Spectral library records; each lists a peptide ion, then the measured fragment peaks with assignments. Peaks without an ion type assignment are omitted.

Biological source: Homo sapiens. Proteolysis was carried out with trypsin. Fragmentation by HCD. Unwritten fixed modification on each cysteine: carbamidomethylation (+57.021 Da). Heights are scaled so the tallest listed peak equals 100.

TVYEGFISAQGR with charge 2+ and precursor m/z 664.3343
120.081 | 8 <immonium F>; 136.076 | 41 <immonium Y>; 173.129 | 73 <a2>;
175.119 | 8 <y1>; 201.124 | 52 <b2>; 232.141 | 8 <y2>;
265.118 | 28 <int YE-CO>; 293.112 | 13 <int YE>; 350.135 | 10 <int YEG>;
431.236 | 14 <y4>; 518.268 | 51 <y5>; 631.356 | 51 <y6>;
778.424 | 12 <y7>; 835.440 | 100 <y8>; 964.487 | 45 <y9>;
1127.549 | 72 <y10>
Conf.: very strong